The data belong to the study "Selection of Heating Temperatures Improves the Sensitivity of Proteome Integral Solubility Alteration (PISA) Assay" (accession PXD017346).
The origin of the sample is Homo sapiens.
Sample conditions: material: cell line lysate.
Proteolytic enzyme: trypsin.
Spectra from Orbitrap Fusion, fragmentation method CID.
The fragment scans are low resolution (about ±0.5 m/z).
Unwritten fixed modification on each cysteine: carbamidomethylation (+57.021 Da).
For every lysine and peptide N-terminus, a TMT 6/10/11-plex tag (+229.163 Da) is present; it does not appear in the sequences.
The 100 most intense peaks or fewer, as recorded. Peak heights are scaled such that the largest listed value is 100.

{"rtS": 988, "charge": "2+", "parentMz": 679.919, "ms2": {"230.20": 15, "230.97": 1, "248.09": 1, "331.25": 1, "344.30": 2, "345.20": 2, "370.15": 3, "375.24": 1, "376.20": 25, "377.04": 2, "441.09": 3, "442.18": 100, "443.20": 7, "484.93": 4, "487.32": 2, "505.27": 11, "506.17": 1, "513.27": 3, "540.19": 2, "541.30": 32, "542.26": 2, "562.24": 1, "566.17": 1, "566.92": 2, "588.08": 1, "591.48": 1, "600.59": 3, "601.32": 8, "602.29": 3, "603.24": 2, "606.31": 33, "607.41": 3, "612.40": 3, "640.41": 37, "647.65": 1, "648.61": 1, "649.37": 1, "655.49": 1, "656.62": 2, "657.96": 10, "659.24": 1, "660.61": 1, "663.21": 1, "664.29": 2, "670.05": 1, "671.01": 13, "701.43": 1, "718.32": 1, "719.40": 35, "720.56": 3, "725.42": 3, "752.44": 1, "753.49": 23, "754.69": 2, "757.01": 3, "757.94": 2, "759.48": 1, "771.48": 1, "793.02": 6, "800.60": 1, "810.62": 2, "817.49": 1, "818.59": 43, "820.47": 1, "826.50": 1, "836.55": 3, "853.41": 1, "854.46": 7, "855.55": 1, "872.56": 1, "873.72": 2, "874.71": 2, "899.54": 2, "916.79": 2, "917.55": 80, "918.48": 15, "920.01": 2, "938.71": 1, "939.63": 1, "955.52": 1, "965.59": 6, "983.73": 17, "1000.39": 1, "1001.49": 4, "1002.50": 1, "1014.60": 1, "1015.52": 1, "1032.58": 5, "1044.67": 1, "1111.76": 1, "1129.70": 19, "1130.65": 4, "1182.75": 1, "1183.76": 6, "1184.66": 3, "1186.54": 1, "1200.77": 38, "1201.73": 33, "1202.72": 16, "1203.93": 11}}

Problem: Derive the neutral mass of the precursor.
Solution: The m/z less the proton mass (1.00728), all multiplied by 2, is 1357.823 Da.

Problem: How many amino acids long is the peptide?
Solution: Residue count: 8.

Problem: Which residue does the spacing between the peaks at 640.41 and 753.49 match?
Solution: The difference is 113.08, which corresponds to leucine or isoleucine (L/I), residue mass 113.08.

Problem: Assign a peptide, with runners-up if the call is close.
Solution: PDVVITEK
Probability: 0.99

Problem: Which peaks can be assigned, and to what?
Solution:
376.20: y1
377.04: y1 M+1
442.18: b2
443.20: b2 M+1
487.32: y2-H2O
505.27: y2
506.17: y2 M+1
513.27: a3
541.30: b3
542.26: b3 M+1
606.31: y3
607.41: y3 M+1
612.40: a4
640.41: b4
671.01: p-H2O 2+
719.40: y4
720.56: y4 M+1
725.42: a5
753.49: b5
818.59: y5
836.55: b6-H2O
854.46: b6
855.55: b6 M+1
917.55: y6
918.48: y6 M+1
965.59: b7-H2O
1032.58: y7